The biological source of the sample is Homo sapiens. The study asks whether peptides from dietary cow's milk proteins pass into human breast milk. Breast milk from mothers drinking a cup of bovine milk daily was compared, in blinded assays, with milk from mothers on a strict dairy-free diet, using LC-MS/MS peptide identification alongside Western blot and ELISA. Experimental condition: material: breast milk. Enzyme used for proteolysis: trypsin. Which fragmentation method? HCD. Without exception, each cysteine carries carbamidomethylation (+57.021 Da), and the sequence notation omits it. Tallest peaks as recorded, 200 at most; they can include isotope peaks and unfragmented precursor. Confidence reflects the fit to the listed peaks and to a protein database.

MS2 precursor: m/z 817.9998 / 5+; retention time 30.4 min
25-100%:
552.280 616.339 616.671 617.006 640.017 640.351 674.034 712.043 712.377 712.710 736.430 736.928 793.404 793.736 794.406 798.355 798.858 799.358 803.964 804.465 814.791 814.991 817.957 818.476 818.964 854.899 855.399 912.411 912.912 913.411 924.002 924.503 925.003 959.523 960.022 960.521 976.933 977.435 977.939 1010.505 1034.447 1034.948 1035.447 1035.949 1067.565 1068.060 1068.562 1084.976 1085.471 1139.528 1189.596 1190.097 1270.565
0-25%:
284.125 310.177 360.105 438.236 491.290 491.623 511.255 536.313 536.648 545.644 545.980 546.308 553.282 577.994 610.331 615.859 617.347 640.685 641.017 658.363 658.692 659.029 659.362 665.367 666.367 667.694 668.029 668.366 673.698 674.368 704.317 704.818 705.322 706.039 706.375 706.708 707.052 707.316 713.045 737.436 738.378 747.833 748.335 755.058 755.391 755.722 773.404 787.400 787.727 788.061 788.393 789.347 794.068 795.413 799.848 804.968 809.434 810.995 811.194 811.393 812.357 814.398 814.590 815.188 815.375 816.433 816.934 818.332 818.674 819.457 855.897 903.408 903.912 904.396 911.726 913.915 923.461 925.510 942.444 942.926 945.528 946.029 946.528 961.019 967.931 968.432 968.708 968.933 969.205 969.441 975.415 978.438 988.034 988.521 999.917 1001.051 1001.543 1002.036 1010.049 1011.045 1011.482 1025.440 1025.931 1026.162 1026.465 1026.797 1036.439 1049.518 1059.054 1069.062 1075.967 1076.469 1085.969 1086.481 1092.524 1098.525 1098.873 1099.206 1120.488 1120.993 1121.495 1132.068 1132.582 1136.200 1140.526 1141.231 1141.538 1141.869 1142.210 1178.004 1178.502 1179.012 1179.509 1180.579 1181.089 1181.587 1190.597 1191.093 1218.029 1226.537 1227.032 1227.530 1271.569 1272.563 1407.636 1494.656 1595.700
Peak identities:
* 310.18 = y2
* 438.24 = y4
* 552.28 = y5
* 665.37 = y6
* 923.46 = y8
* 1139.53 = y10
* 1270.57 = y11
* 1407.64 = y12
* 704.32 = y12++
* 1494.66 = y13
* 747.83 = y13++
* 1595.70 = y14
* 798.36 = y14++
* 854.90 = y15++
* 912.41 = y16++
* 976.93 = y17++
* 1034.45 = y18++
* 1084.98 = y19++
* 1120.49 = y20++
* 1178.00 = y21++
* 1226.54 = y22++
* 615.86 = b10++
* 736.43 = b12++
* 491.29 = b12+++
* 545.64 = b13+++
* 577.99 = b14+++
* 924.00 = b15++
* 616.34 = b15+++
* 959.52 = b16++
* 640.02 = b16+++
* 1010.05 = b17++
* 673.70 = b17+++
* 1067.57 = b18++
* 712.04 = b18+++
* 1132.07 = b19++
* 755.06 = b19+++
* 1189.60 = b20++
* 793.40 = b20+++
* 1026.16 = b26+++
* 789.35 = y14-H2O++
* 903.41 = y16-H2O++
* 967.93 = y17-H2O++
* 1025.44 = y18-H2O++
* 1025.93 = y18-NH3++
* 1075.97 = y19-H2O++
* 1218.03 = y22-NH3++
* 1001.05 = b17-H2O++
* 1001.54 = b17-NH3++
* 1059.05 = b18-NH3++
* 1180.58 = b20-H2O++
* 814.40 = precursor-H2O^5
* 814.59 = precursor-NH3^5
* 284.13 = int. PDA
* 360.11 = int. DED
* 491.62 = b12+++ isotope
* 545.98 = b13+++ isotope
* 553.28 = y5 isotope
* 616.67 = b15+++ isotope
* 617.01 = b15+++ 2nd isotope
* 640.35 = b16+++ isotope
* 640.69 = b16+++ 2nd isotope
* 641.02 = b16+++ 3rd isotope
* 666.37 = y6 isotope
* 674.03 = b17+++ isotope
* 674.37 = b17+++ 2nd isotope
* 704.82 = y12++ isotope
* 705.32 = y12++ 2nd isotope
* 712.38 = b18+++ isotope
* 712.71 = b18+++ 2nd isotope
* 713.05 = b18+++ 3rd isotope
* 736.93 = b12++ isotope
* 737.44 = b12++ 2nd isotope
* 748.34 = y13++ isotope
* 755.39 = b19+++ isotope
* 755.72 = b19+++ 2nd isotope
* 793.74 = b20+++ isotope
* 794.07 = b20+++ 2nd isotope
* 794.41 = b20+++ 3rd isotope
* 798.86 = y14++ isotope
* 799.36 = y14++ 2nd isotope
* 814.79 = precursor-NH3^5 isotope
* 814.99 = precursor-NH3^5 2nd isotope
* 815.19 = precursor-NH3^5 3rd isotope
* 855.40 = y15++ isotope
* 855.90 = y15++ 2nd isotope
* 903.91 = y16-H2O++ isotope
* 912.91 = y16++ isotope
* 913.41 = y16++ 2nd isotope
* 913.92 = y16++ 3rd isotope
* 924.50 = b15++ isotope
* 925.00 = b15++ 2nd isotope
* 925.51 = b15++ 3rd isotope
* 960.02 = b16++ isotope
* 960.52 = b16++ 2nd isotope
* 961.02 = b16++ 3rd isotope
* 968.43 = y17-H2O++ isotope
* 968.93 = y17-H2O++ 2nd isotope
* 969.44 = y17-H2O++ 3rd isotope
* 977.44 = y17++ isotope
* 977.94 = y17++ 2nd isotope
* 978.44 = y17++ 3rd isotope
* 1002.04 = b17-NH3++ isotope
* 1034.95 = y18++ isotope
* 1035.45 = y18++ 2nd isotope
* 1035.95 = y18++ 3rd isotope
* 1068.06 = b18++ isotope
* 1068.56 = b18++ 2nd isotope
* 1069.06 = b18++ 3rd isotope
* 1076.47 = y19-H2O++ isotope
* 1085.47 = y19++ isotope
* 1085.97 = y19++ 2nd isotope
* 1120.99 = y20++ isotope
* 1121.50 = y20++ 2nd isotope
* 1140.53 = y10 isotope
* 1141.54 = y10 2nd isotope
* 1178.50 = y21++ isotope
* 1179.01 = y21++ 2nd isotope
* 1179.51 = y21++ 3rd isotope
* 1181.09 = b20-H2O++ isotope
* 1181.59 = b20-H2O++ 2nd isotope
* 1190.10 = b20++ isotope
* 1190.60 = b20++ 2nd isotope
* 1191.09 = b20++ 3rd isotope
* 1227.03 = y22++ isotope
* 1227.53 = y22++ 2nd isotope
* 1271.57 = y11 isotope
* 1272.56 = y11 2nd isotope
Candidate: SKSKKFRRPDIQYPDATDEDITSHMESEELNGAYK
Probability: 99%
Also possible: none close
Modified residues: none
Formula: C175H273N49O62S
Theoretical neutral mass: 4084.9436 Da
Precursor mass error: +4.6 ppm
Bond coverage: 21 of 34
From protein: Osteopontin (SPP1, P10451)
Taxon: Homo sapiens
Neutral mass: 4084.963 Da
Residues whose order the peaks leave open: S1-D10, I11-Q12, G32-A33, Y34-K35